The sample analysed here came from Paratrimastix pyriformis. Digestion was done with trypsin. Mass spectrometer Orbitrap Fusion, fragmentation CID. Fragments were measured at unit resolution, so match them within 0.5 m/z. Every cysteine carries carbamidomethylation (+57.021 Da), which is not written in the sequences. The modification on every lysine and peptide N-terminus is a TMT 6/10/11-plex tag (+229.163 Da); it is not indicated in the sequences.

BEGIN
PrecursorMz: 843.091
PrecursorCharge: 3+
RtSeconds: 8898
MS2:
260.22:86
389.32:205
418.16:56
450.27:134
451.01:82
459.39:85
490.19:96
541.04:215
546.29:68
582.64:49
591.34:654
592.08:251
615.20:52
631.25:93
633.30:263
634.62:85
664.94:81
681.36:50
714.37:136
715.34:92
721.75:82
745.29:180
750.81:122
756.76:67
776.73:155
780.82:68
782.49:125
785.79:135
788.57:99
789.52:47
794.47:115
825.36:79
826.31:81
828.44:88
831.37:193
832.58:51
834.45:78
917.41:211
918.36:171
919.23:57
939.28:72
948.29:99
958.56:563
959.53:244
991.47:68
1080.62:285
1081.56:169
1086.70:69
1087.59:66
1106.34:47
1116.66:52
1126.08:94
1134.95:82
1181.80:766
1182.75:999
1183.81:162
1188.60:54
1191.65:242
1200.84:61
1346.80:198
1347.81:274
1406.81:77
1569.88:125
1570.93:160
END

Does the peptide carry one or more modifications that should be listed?
Negative.

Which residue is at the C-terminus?
Glutamine (Q)

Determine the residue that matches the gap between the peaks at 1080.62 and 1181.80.
Difference 101.18, in line with threonine (T) (residue mass 101.05).

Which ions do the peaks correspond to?
y2 +LQ 260.22, y5 +QGT 546.29, y6 +S 633.30, y9 +PEV 958.56, y10 +Q 1086.70, y12 +PY 1346.80, b4 745.29, b6 +TA 917.41, b6^2 459.39, b7 +Y 1080.62, b7^2 541.04, b8 +T 1181.80, b8^2 591.34, b10^2 +PY 721.75, b11 +Q 1569.88, b11^2 785.79, b14^2 +PEV 948.29, b15^2 +S 991.47, b18^2 +QGT 1134.95, y7-H2O 714.37, b5-H2O 828.44, b11-H2O^2 776.73, b14-H2O^2 939.28, y9 M+1 959.53, b7 M+1 1081.56

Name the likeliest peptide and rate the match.
SEWLTAYTPYQPEVSQGTLQ, almost certain

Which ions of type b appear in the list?
b4, b6, b7, b8, b10, b11, b14, b15 and b18.

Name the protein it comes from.
glycine dehydrogenase (aminomethyl-transferring) (PAPYR_3126, A0ABQ8UMW0), residues 121 to 140; number of other genes with the same peptide: 1.

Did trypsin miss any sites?
None were missed.

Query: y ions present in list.
y2, y5, y6, y9, y10 and y12.